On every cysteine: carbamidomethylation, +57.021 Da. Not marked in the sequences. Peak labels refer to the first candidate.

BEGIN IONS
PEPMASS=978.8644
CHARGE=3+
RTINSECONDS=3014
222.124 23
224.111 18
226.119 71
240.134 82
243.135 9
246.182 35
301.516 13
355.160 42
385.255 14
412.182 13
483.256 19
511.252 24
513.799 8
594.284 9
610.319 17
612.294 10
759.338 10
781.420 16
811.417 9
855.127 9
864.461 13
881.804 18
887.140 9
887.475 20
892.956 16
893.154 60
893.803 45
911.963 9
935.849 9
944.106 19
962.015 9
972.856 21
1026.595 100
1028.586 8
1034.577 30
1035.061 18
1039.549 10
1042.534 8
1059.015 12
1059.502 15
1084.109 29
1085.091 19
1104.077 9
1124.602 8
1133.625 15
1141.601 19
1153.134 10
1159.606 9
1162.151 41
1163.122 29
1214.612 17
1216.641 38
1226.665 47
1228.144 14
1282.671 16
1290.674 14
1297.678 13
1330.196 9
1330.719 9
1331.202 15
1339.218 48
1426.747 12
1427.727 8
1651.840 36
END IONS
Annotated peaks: internal-PQ = 226.119 | b2-H2O = 240.134 | y2 = 246.182 | internal-PQE = 355.160 | internal-PQEG = 412.182 | b4 = 483.256 | internal-PQEGV = 511.252 | y9^2+ = 513.799 | b5-H2O = 594.284 | internal-PQEGVV = 610.319 | b5 = 612.294 | y15^2+ = 864.461 | y16^2+ = 892.956 | y25^3+ = 893.154 | y26^3+ = 935.849 | precursor-H2O^3+ = 972.856 | y9 = 1026.595 | y19^2+ = 1034.577 | y20^2+ = 1084.109 | y10-NH3 = 1124.602 | y21^2+ = 1133.625 | y10 = 1141.601 | y22-H2O^2+ = 1153.134 | y22^2+ = 1162.151 | y23^2+ = 1226.665 | y24^2+ = 1290.674 | y25-H2O^2+ = 1330.196 | y25-NH3^2+ = 1330.719 | y25^2+ = 1339.218
Candidate: EKPQEGVVLAVGPGRFEN(deam)GERLPLDVK
How sure: highly likely
Modifications: deamidation on N18
Molecular formula: C130H212N36O41
Bond coverage: 13 of 26
From protein: Co-chaperonin GroES (groES, A0ABY6IA13)
Precursor neutral mass: 2933.571 Da
Stretches of unproven order: L9-V11, P13-E17, G19-D25, V26-K27

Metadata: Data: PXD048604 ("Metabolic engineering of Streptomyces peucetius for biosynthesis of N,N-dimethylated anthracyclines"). Material from Streptomyces peucetius subsp. caesius was analysed. The proteins had been digested by trypsin. How were the spectra acquired? On Q Exactive HF, using HCD.